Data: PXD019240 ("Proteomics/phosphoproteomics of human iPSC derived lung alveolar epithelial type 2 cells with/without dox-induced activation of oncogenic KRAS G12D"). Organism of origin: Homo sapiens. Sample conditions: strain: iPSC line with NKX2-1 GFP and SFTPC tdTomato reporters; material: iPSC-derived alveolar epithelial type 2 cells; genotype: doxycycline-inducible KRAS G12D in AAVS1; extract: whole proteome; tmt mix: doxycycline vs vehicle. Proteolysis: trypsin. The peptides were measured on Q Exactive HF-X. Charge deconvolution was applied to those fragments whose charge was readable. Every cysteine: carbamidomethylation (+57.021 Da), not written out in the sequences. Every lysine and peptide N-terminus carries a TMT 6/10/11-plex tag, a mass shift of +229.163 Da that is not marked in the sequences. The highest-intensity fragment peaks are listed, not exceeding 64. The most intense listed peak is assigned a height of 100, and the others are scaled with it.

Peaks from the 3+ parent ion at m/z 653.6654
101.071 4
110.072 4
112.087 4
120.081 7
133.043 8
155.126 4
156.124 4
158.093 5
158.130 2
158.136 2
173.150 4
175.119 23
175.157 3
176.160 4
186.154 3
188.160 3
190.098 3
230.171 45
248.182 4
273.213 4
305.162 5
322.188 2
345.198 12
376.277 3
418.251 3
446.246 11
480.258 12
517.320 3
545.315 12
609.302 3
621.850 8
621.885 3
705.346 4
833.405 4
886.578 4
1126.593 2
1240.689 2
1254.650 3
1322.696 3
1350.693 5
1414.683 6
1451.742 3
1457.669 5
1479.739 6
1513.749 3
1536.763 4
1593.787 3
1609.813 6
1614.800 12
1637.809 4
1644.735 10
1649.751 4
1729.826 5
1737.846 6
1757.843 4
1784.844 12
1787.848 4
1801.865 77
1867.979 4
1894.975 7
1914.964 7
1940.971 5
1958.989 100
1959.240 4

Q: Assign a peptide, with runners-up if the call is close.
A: {"DTVCQCKEGTFR": 0.99}

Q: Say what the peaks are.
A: y1+ (175.119), y2+ (322.188), y4+ (480.258), y5+ (609.302), y7+ (1126.593), y8+ (1254.650), y9+ (1414.683), y10+ (1513.749), y11+ (1614.800), b1+ (345.198), b2+ (446.246), b3+ (545.315), b4+ (705.346), b5+ (833.405), b7+ (1350.693), b8+ (1479.739), b9+ (1536.763), b10+ (1637.809), y1-NH3+ (158.093), y2-NH3+ (305.162), a2+ (418.251), a3+ (517.320), a7+ (1322.696), a8+ (1451.742), a10+ (1609.813), p+ (1958.989), Q immonium (101.071), R-NH3 immonium (112.087), F immonium (120.081), C(cam) immonium (133.043), cleaved tag (230.171)

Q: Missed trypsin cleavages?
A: 1, on the C-terminal side of K7.

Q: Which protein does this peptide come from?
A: Tumor necrosis factor receptor superfamily member 10C (TNFRSF10C, O14798), residues 106 to 117.